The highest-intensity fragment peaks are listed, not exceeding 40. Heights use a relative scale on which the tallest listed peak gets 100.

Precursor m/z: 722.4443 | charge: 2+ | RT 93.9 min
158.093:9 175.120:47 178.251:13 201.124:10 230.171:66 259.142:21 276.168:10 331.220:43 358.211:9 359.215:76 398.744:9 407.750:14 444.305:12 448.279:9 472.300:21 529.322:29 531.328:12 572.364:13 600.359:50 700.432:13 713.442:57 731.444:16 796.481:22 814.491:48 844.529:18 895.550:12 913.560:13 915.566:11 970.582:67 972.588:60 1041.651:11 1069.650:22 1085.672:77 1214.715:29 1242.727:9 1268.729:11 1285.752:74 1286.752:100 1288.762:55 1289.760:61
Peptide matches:
#1 (tmt)-ELGALTVGVVTR (prob. 0.99)
PTMs: a TMT 6/10/11-plex tag on the N-terminus; Calculated monoisotopic mass: 1442.8660 Da; Intensity explained: 68%; Stretches of unproven order: none
Ion assignments:
158.093 9 y1-NH3
175.120 47 y1
178.251 13 unassigned
201.124 10 internal TV
230.171 66 whole tag
259.142 21 y2-NH3
276.168 10 y2
331.220 43 a1
358.211 9 y3-NH3
359.215 76 b1
398.744 9 unassigned
407.750 14 unassigned
444.305 12 a2
448.279 9 unassigned
472.300 21 b2
529.322 29 b3
531.328 12 y5
572.364 13 a4
600.359 50 b4
700.432 13 unassigned
713.442 57 b5
731.444 16 y7
796.481 22 b6-H2O
814.491 48 b6
844.529 18 y8
895.550 12 b7-H2O
913.560 13 b7
915.566 11 y9
970.582 67 b8
972.588 60 y10
1041.651 11 a9
1069.650 22 b9
1085.672 77 y11
1214.715 29 unassigned
1242.727 9 unassigned
1268.729 11 unassigned
1285.752 74 unassigned
1286.752 100 unassigned
1288.762 55 unassigned
1289.760 61 unassigned

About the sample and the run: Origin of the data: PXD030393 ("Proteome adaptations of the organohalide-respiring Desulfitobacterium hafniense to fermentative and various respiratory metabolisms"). The sample was sourced from Desulfitobacterium hafniense DCB-2. Sample conditions: strain: DCB-2; material: cells; extract: OFF-Gel peptide fraction; fraction: 07. Digestion was done with trypsin. The instrument in this experiment was Orbitrap Fusion Lumos; ions were fragmented by HCD.